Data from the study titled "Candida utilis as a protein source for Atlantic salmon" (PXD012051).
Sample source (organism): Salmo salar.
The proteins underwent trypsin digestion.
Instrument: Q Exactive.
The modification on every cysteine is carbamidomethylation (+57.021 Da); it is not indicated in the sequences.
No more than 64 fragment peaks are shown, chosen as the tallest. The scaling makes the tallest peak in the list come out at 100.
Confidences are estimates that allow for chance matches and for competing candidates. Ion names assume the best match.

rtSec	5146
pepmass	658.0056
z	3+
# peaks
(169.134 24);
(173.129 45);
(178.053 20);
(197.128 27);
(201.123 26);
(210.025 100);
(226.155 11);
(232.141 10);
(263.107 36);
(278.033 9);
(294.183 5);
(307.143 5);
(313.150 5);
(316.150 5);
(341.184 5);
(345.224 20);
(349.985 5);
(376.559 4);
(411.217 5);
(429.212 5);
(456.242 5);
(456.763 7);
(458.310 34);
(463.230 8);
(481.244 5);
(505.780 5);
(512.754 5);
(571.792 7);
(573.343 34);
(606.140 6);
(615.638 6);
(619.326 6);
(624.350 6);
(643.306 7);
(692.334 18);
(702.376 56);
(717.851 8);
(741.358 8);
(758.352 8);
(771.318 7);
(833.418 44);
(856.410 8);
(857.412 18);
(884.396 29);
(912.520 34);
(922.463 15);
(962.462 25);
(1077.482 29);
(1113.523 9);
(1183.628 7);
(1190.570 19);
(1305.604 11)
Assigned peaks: b2 226.155; y2 232.141; y3 345.224; y4 458.310; b9(2+) 505.780; y5 573.343; y6 702.376; y7 833.418; y16(2+) 922.463; y8 962.462; y9 1077.482; y10 1190.570; y11 1305.604
Likeliest peptide: KPVVDKDLDEMEDILGR - 99%
Modified residues: none; Elemental formula: C84H142N22O30S; Intensity explained: 36%; Bonds covered: 12 of 16; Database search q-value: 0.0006; Protein match: Fibrinogen gamma chain (fgg, A0A1S3RF10)